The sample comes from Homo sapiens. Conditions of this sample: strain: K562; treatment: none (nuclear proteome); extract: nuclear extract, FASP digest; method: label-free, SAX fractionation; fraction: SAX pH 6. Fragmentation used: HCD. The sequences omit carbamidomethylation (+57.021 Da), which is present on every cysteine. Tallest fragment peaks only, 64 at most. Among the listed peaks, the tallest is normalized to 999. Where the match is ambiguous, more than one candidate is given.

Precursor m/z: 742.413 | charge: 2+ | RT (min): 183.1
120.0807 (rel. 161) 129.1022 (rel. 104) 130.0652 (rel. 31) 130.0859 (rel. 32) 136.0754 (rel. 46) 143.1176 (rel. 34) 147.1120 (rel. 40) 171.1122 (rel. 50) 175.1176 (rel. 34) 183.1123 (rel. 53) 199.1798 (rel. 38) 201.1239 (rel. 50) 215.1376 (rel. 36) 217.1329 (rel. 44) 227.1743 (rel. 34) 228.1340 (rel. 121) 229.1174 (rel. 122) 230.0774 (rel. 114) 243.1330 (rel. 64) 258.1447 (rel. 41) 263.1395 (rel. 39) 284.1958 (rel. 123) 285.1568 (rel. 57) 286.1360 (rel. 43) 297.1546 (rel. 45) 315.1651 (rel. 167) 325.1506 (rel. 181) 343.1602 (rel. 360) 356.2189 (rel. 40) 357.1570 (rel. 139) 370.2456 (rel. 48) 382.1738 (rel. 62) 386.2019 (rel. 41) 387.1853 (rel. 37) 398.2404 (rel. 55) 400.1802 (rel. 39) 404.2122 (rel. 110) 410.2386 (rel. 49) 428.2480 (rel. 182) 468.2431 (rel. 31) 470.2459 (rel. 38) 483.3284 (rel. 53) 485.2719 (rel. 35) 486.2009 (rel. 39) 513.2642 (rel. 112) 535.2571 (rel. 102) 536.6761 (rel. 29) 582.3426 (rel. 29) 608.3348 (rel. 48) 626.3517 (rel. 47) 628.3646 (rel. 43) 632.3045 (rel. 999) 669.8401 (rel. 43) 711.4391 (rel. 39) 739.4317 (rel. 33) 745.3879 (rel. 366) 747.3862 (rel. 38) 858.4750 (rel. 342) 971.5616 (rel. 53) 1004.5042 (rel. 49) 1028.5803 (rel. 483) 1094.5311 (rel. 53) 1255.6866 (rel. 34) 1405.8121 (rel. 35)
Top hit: LDGGIGLLLPMQEK
Match confidence: 99%
Modified residues: none
Calculated mass: 1482.8116 Da
Matched intensity: 77%
Protein match: Cleavage and polyadenylation specificity factor subunit 1 (CPSF1, Q10570)
Order not shown by the fragments: L1-D2, Q12-E13
Explained peaks: 147.1120 -> y1, 404.2122 -> y3, 535.2571 -> y4, 632.3045 -> y5, 745.3879 -> y6, 858.4750 -> y7, 971.5616 -> y8, 1028.5803 -> y9, 1255.6866 -> y12, 628.3646 -> y12++, 229.1174 -> b2, 286.1360 -> b3, 343.1602 -> b4, 513.2642 -> b6, 626.3517 -> b7, 739.4317 -> b8, 129.1022 -> y1-H2O, 130.0859 -> y1-NH3, 386.2019 -> y3-H2O, 387.1853 -> y3-NH3, 325.1506 -> b4-H2O, 608.3348 -> b7-H2O, 201.1239 -> a2, 258.1447 -> a3, 315.1651 -> a4, 485.2719 -> a6, 711.4391 -> a8, 143.1176 -> int GI-CO, 171.1122 -> int GI, 199.1798 -> int LL-CO, 227.1743 -> int LL, 228.1340 -> int GGI, 230.0774 -> int DGG, 284.1958 -> int IGL, 285.1568 -> int GGIG, 357.1570 -> int PMQ, 486.2009 -> int PMQE